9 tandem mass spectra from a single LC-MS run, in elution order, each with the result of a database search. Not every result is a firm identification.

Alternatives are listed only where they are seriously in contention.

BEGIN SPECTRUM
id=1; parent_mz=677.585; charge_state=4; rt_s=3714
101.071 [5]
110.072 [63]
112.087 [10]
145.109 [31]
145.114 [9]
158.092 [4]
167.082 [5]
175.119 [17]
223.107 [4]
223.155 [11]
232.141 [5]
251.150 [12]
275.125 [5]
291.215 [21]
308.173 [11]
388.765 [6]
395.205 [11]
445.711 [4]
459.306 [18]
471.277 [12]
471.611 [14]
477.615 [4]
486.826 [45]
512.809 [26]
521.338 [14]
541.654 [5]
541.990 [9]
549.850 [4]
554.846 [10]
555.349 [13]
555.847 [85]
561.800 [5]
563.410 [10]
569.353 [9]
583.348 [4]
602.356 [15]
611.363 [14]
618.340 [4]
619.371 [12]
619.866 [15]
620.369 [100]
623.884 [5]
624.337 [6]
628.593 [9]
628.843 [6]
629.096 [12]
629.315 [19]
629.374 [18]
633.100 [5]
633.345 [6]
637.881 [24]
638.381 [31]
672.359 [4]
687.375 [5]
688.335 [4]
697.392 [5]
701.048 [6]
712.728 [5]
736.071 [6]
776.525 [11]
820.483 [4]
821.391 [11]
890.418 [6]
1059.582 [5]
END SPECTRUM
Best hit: (+144.10)-YSPSQNS(+79.97)PIHHIPSRRS(+79.97)PAK(+144.10) (70%) or (+144.10)-YSPSQNS(+79.97)PIHHIPS(+79.97)RRSPAK(+144.10) (15%)
Positional isomers that this scan does not fully resolve.
Peak identities, assuming the first: 101.071 Q immonium; 110.072 H immonium; 112.087 R-NH3 immonium; 145.109 cleaved tag; 291.215 y(1); 308.173 b(1); 395.205 b(2); 459.306 y(3); 512.809 y(8)-H3PO4²⁺; 561.800 y(8)²⁺; 569.353 y(9)-H3PO4²⁺; 618.340 y(9)²⁺; 637.881 y(10)-H3PO4²⁺; 638.381 y(10)-H3PO4²⁺ M+1; 821.391 b(6); 890.418 b(7)-H3PO4

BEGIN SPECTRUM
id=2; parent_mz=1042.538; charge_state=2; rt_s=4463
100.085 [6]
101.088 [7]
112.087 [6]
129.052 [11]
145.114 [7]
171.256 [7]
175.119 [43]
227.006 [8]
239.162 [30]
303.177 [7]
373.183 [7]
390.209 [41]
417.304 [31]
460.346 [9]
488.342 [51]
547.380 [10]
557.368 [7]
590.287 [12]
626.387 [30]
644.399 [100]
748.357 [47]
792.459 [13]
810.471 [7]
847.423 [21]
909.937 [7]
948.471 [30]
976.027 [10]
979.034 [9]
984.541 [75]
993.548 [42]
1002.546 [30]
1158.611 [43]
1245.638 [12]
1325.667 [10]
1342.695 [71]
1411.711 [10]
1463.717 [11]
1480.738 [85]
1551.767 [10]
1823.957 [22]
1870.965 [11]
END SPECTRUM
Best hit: (+144.10)-K(+144.10)ASS(+79.97)PSPLTVGTAESQR (98%)
Modifications: an iTRAQ 4-plex tag on the N-terminus, an iTRAQ 4-plex tag on K1 and phosphorylation on S4
Peak identities: 112.087 R-NH3 immonium; 175.119 y(1); 303.177 y(2); 373.183 y(3)-NH3; 390.209 y(3); 417.304 b(1); 460.346 a(2); 488.342 b(2); 547.380 a(3); 557.368 b(3)-H2O; 590.287 y(5); 644.399 b(4)-H3PO4; 748.357 y(7); 847.423 y(8); 948.471 y(9); 993.548 p-H3PO4²⁺; 1158.611 y(11); 1245.638 y(12); 1325.667 y(13)-NH3; 1342.695 y(13); 1411.711 y(14)-H3PO4

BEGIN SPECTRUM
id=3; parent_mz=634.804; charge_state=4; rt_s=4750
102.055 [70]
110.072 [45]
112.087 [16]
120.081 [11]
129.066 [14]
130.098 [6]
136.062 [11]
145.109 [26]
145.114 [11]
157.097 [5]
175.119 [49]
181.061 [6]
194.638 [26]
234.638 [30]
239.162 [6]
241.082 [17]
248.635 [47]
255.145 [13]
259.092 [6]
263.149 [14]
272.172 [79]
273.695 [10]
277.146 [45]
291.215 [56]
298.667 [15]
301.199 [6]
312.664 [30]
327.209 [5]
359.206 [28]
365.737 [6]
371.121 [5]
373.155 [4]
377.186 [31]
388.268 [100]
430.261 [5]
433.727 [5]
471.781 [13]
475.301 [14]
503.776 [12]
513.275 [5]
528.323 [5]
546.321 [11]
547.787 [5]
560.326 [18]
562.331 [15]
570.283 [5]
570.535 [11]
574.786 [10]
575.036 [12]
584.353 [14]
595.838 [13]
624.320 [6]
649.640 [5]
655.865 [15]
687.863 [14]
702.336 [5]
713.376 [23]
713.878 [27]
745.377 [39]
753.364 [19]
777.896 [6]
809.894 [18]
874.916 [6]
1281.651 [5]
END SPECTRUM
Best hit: (+144.10)-AEIK(+144.10)EM(+15.99)LAS(+79.97)DDEEESSPK(+144.10) (90%)
Modifications: an iTRAQ 4-plex tag on the N-terminus, an iTRAQ 4-plex tag on K4, oxidation on M6, phosphorylation on S9 and an iTRAQ 4-plex tag on K18
Peak identities: 102.055 E immonium; 145.109 cleaved tag; 194.638 y(2)²⁺; 291.215 y(1); 365.737 b(4)²⁺; 388.268 y(2); 430.261 b(5)²⁺; 475.301 y(3); 503.776 b(6)²⁺; 560.326 b(7)²⁺; 562.331 y(4); 595.838 b(8)²⁺; 687.863 b(10)-H3PO4²⁺; 745.377 b(11)-H3PO4²⁺; 809.894 b(12)-H3PO4²⁺

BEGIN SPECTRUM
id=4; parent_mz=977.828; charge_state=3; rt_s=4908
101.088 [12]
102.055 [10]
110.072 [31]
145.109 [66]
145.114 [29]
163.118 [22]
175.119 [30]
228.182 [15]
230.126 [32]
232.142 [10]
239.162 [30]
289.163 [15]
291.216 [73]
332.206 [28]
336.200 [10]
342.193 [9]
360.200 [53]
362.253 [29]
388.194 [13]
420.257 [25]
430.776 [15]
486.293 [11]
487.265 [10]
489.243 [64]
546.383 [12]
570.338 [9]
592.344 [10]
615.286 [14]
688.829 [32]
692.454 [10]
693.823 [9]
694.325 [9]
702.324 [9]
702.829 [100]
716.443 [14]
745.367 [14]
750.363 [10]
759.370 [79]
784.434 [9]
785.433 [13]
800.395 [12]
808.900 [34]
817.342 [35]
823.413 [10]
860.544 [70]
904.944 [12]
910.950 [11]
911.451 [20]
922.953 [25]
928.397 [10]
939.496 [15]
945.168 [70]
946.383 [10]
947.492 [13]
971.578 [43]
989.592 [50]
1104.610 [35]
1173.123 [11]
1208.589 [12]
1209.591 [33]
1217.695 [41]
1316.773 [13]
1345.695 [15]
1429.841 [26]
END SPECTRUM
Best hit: (+144.10)-GSAEGS(+79.97)SDEEGK(+144.10)LVIDEPAK(+144.10)EK(+144.10) (60%) or (+144.10)-GSAEGSS(+79.97)DEEGK(+144.10)LVIDEPAK(+144.10)EK(+144.10) (40%)
Positional isomers that this scan does not fully resolve.
Peak identities, assuming the first: 102.055 E immonium; 145.109 cleaved tag; 289.163 b(2); 291.216 y(1); 332.206 a(3); 342.193 b(3)-H2O; 360.200 b(3); 420.257 y(2); 430.776 y(5)²⁺; 486.293 y(6)-H2O²⁺; 489.243 b(4); 570.338 int(EPAK(+144.10)); 615.286 b(6)-H3PO4; 692.454 y(3); 702.324 b(7)-H3PO4; 702.829 b(12)-H3PO4²⁺; 759.370 b(13)-H3PO4²⁺; 808.900 b(14)-H3PO4²⁺; 817.342 b(8)-H3PO4; 860.544 y(5); 922.953 b(16)-H3PO4²⁺; 945.168 p-H3PO4³⁺; 946.383 b(9)-H3PO4; 971.578 y(6)-H2O; 989.592 y(6); 1104.610 y(7); 1173.123 y(18)-H3PO4²⁺; 1217.695 y(8); 1316.773 y(9); 1429.841 y(10)

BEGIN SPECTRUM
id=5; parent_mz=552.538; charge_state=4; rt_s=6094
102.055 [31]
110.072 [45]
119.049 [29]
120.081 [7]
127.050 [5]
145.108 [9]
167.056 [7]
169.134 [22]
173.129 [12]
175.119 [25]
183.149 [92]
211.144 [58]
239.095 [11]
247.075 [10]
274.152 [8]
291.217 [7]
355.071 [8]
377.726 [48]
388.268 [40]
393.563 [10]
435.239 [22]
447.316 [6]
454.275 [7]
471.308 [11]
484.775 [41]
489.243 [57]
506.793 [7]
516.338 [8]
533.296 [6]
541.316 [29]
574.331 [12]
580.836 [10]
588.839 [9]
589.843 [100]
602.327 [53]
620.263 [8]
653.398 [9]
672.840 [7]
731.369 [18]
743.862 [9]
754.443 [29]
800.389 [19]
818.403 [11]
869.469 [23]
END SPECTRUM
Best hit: (+144.10)-ETNLESLPLVDTHS(+79.97)K(+144.10)R (95%)
Modifications: an iTRAQ 4-plex tag on the N-terminus, phosphorylation on S14 and an iTRAQ 4-plex tag on K15
Peak identities: 102.055 E immonium; 110.072 H immonium; 145.108 cleaved tag; 175.119 y(1); 183.149 int(LP-CO); 211.144 int(LP); 274.152 b(1); 377.726 y(5)-H3PO4²⁺; 435.239 y(6)-H3PO4²⁺; 447.316 y(2); 484.775 y(7)-H3PO4²⁺; 489.243 b(3); 516.338 y(3)-H3PO4; 541.316 y(8)-H3PO4²⁺; 574.331 a(4); 589.843 y(9)-H3PO4²⁺; 602.327 b(4); 653.398 y(4)-H3PO4; 731.369 b(5); 754.443 y(5)-H3PO4; 800.389 b(6)-H2O; 818.403 b(6); 869.469 y(6)-H3PO4

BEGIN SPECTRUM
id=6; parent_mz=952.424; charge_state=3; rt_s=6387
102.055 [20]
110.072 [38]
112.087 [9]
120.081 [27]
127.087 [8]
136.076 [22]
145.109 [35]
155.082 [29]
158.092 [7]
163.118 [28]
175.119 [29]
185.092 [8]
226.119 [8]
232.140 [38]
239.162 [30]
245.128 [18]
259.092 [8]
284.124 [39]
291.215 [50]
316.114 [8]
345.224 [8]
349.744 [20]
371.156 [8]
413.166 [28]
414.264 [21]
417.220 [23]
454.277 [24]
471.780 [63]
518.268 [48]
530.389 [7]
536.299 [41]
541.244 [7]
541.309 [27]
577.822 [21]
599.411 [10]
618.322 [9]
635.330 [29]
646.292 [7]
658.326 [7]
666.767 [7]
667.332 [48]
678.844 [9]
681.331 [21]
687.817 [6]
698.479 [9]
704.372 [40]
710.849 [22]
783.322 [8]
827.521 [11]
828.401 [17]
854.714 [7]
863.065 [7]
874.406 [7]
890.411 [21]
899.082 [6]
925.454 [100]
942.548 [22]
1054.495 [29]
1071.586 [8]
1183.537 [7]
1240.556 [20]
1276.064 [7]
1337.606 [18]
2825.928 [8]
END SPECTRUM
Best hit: (+144.10)-LK(+144.10)S(+79.97)VEDEM(+15.99)DSPGEEPFYTGQGR (99%)
Modifications: an iTRAQ 4-plex tag on the N-terminus, an iTRAQ 4-plex tag on K2, phosphorylation on S3 and oxidation on M8
Peak identities: 102.055 E immonium; 112.087 R-NH3 immonium; 120.081 F immonium; 127.087 int(PG-CO); 136.076 Y immonium; 145.109 cleaved tag; 155.082 int(PG); 158.092 y(1)-NH3; 175.119 y(1); 185.092 int(SP); 232.140 y(2); 245.128 int(PF); 259.092 int(EE); 284.124 int(PGE); 316.114 int(GEE); 349.744 b(4)-H3PO4²⁺; 371.156 int(SPGE); 413.166 int(PGEE); 414.264 b(5)-H3PO4²⁺; 417.220 y(4); 471.780 b(6)-H3PO4²⁺; 518.268 y(5); 530.389 b(2); 536.299 b(7)-H3PO4²⁺; 599.411 b(3)-H3PO4; 667.332 b(9)-H3PO4²⁺; 681.331 y(6); 698.479 b(4)-H3PO4; 710.849 b(10)-H3PO4²⁺; 827.521 b(5)-H3PO4; 828.401 y(7); 925.454 y(8); 942.548 b(6)-H3PO4; 1054.495 y(9); 1071.586 b(7)-H3PO4; 1183.537 y(10); 1240.556 y(11); 1337.606 y(12)

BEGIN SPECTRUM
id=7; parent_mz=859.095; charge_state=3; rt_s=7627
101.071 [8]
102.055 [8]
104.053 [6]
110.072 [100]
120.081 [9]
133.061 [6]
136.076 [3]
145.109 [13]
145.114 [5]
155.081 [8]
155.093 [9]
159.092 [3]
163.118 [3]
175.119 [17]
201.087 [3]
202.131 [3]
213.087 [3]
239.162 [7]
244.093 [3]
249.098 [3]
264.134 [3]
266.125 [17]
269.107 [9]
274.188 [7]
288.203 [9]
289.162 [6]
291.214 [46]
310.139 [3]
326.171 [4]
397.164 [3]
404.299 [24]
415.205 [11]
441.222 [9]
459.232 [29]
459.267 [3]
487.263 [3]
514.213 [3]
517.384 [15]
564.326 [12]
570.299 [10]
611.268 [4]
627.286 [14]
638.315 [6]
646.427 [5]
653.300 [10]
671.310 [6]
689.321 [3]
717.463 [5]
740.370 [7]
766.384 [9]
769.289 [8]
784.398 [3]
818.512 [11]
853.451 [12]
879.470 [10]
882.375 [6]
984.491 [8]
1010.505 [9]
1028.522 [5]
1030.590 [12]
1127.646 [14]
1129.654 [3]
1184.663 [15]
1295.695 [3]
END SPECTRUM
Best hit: (+144.10)-GSTS(+79.97)PDLLMHQGPPDTAEIIK(+144.10) (85%) or (+144.10)-GST(+79.97)SPDLLMHQGPPDTAEIIK(+144.10) (15%)
Positional isomers that this scan does not fully resolve.
Modifications: an iTRAQ 4-plex tag on the N-terminus, phosphorylation on S4 and an iTRAQ 4-plex tag on K21
Peak identities, assuming the first: 101.071 Q immonium; 102.055 E immonium; 104.053 M immonium; 110.072 H immonium; 145.109 cleaved tag; 155.081 int(GP); 201.087 int(AE); 202.131 b(1); 213.087 int(PD); 266.125 int(HQ); 269.107 int(MH); 274.188 y(1)-NH3; 289.162 b(2); 291.214 y(1); 310.139 int(PPD); 326.171 int(PDL); 397.164 int(MHQ); 404.299 y(2); 459.232 b(4)-H3PO4; 514.213 int(PDTAE); 517.384 y(3); 564.326 y(9)²⁺; 570.299 int(PDLLM); 611.268 int(PPDTAE); 646.427 y(4); 671.310 b(6)-H3PO4; 717.463 y(5); 769.289 b(6); 784.398 b(7)-H3PO4; 818.512 y(6); 882.375 b(7); 1028.522 b(9)-H3PO4; 1030.590 y(8); 1127.646 y(9); 1184.663 y(10); 1295.695 y(11)-NH3

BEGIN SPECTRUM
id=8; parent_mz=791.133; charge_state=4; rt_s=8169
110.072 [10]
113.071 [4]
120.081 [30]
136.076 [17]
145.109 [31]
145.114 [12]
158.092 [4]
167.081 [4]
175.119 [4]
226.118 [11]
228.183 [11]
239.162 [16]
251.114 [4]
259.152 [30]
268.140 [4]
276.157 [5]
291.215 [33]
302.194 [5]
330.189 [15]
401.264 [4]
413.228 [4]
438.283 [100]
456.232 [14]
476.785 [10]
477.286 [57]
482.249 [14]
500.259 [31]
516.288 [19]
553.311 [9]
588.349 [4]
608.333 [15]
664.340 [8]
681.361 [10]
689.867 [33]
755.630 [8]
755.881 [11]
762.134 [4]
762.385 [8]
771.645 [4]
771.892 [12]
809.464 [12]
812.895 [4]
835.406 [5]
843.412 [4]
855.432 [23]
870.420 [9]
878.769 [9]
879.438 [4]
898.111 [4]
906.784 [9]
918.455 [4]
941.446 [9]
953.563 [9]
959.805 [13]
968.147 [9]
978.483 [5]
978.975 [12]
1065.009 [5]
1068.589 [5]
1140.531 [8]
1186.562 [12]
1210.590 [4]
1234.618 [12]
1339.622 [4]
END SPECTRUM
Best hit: (+144.10)-NATS(+79.97)PQVQRPSFMDYFDK(+144.10)QDFK(+144.10) (60%) or (+144.10)-NAT(+79.97)SPQVQRPSFMDYFDK(+144.10)QDFK(+144.10) (40%)
Positional isomers that this scan does not fully resolve.
Peak identities, assuming the first: 120.081 F immonium; 136.076 Y immonium; 145.109 cleaved tag; 226.118 int(PQ); 259.152 b(1); 291.215 y(1); 302.194 a(2); 330.189 b(2); 401.264 int(K(+144.10)Q); 413.228 b(3)-H2O; 438.283 y(2); 477.286 y(5)²⁺; 500.259 b(4)-H3PO4; 516.288 int(DK(+144.10)Q); 553.311 y(3); 608.333 y(7)²⁺; 664.340 y(4)-NH3; 681.361 y(4); 689.867 y(8)²⁺; 812.895 y(10)²⁺; 843.412 b(14)-H3PO4²⁺; 855.432 y(18)³⁺; 953.563 y(5); 978.483 y(13)²⁺; 1068.589 y(6)

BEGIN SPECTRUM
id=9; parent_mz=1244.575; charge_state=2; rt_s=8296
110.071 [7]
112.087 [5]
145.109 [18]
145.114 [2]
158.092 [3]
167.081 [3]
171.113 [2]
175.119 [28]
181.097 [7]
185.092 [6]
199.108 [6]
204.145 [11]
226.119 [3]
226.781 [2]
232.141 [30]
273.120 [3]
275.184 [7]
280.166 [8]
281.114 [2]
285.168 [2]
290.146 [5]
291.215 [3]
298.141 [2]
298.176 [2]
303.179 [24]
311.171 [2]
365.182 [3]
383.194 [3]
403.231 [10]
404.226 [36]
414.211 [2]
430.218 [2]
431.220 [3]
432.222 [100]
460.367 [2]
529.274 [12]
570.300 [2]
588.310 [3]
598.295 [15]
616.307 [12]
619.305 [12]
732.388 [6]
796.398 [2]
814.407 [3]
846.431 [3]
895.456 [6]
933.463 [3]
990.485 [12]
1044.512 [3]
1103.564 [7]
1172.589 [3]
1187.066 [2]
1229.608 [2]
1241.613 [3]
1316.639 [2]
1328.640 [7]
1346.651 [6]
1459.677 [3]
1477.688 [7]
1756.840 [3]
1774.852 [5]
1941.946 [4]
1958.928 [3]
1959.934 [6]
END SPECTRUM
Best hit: (+144.10)-SAEPSPTVMSSS(+79.97)LGSNLSELDR (60%) or (+144.10)-SAEPSPTVMSS(+79.97)SLGSNLSELDR (20%) or (+144.10)-SAEPSPTVMS(+79.97)SSLGSNLSELDR (15%)
Positional isomers that this scan does not fully resolve.
Peak identities, assuming the first: 112.087 R-NH3 immonium; 145.109 cleaved tag; 158.092 y(1)-NH3; 167.081 int(PS-H2O); 171.113 int(LG); 175.119 y(1); 181.097 int(PT-H2O); 185.092 int(PS); 199.108 int(PT); 204.145 a(1); 232.141 b(1); 273.120 y(2)-NH3; 275.184 a(2); 280.166 int(PTV-H2O); 285.168 b(2)-H2O; 290.146 y(2); 298.141 int(AEP); 298.176 int(PTV); 303.179 b(2); 383.194 int(PSPT); 403.231 y(3); 404.226 a(3); 414.211 b(3)-H2O; 432.222 b(3); 529.274 b(4); 588.310 a(5); 598.295 b(5)-H2O; 616.307 b(5); 619.305 y(5); 732.388 y(6); 796.398 b(7)-H2O; 814.407 b(7); 846.431 y(7); 895.456 b(8)-H2O; 933.463 y(8); 990.485 y(9); 1044.512 b(9); 1103.564 y(10); 1172.589 y(11)-H3PO4; 1346.651 y(13)-H3PO4; 1477.688 y(14)-H3PO4; 1774.852 y(17)-H3PO4

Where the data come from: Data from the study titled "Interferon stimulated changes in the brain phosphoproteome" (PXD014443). The sample analysed here came from Mus musculus. Sample conditions: material: primary astrocytes; extract: singly phosphorylated peptides; fraction: 2. The protease here was trypsin. These spectra were measured on Q Exactive.